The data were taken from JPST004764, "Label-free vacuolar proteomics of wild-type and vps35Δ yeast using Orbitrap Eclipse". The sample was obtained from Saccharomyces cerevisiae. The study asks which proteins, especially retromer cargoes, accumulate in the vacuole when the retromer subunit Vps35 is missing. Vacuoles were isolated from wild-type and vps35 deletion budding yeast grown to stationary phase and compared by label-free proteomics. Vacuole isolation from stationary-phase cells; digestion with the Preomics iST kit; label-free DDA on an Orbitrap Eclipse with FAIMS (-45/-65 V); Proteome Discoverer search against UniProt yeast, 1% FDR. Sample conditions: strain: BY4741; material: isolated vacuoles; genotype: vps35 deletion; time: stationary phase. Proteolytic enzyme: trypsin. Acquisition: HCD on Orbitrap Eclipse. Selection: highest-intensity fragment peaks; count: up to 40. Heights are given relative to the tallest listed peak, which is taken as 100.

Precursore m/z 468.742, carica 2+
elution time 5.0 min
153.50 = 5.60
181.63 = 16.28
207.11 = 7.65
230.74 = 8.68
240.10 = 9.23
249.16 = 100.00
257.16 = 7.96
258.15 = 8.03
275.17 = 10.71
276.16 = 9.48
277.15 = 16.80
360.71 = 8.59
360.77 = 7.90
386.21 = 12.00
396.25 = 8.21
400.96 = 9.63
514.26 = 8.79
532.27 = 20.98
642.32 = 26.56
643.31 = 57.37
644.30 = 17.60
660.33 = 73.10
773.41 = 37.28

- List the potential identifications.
  YLQEQQK (prob. 0.99)

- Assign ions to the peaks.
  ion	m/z
a2+	249.16
y5+	660.33
y5-NH3+	643.31
y6+	773.41
y5-H2O+	642.32
y4+	532.27
b5-H2O+	644.30
b2+	277.15
y3-NH3+	386.21
y2+	275.17
y4-H2O+	514.26
y2-NH3+	258.15
y2-H2O+	257.16

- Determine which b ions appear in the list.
  b2.